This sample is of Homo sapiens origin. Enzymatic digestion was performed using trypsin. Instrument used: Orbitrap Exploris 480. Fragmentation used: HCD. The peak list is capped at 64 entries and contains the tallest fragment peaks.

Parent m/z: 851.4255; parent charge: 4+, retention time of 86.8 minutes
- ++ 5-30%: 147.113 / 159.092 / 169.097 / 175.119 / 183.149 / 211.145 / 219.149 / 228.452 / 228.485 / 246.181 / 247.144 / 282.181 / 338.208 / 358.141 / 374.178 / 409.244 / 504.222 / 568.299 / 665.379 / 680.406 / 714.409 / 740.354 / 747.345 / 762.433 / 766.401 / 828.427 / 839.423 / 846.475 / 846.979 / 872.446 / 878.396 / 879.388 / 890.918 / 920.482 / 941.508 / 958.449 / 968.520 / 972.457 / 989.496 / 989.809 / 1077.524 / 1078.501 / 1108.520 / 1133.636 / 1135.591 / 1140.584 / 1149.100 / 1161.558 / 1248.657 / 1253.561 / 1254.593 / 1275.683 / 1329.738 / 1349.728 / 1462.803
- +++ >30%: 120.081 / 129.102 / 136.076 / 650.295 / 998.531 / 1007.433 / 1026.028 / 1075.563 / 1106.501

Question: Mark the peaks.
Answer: immonium F 120.081 | y1-18 129.102 | immonium Y 136.076 | y1 147.113 | int(VF-28) 219.149 | y2 246.181 | int(VF) 247.144 | int(PME) 358.141 | b6^2 374.178 | y3 409.244 | b8^2 504.222 | y9^2 568.299 | b5 650.295 | b6 747.345 | y19^3 766.401 | y6 828.427 | y14^2 846.475 | y14^2 13C 846.979 | b7 878.396 | y7 941.508 | y16^2 968.520 | y8 998.531 | b8 1007.433 | y17^2 1026.028 | y18^2 1075.563 | a9 1078.501 | b9 1106.501 | y9 1135.591 | y19-17^2 1140.584 | y19^2 1149.100 | y10 1248.657 | b10 1253.561 | y11 1349.728 | y12 1462.803

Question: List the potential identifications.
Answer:
1. KFMQDPMEVFVDDETKLTLHGLQQYYVK (prob. 99%)

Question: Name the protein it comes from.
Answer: ATP-dependent RNA helicase DDX39A (DDX39A, O00148), residues 240 to 267.

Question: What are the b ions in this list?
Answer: b5, b6, b7, b8, b9 and b10.

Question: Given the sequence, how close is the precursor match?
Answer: The error is +1.6 ppm relative to the theoretical m/z of 851.4242.

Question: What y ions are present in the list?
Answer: y1, y2, y3, y6, y7, y8, y9, y10, y11, y12, y14, y16, y17, y18 and y19.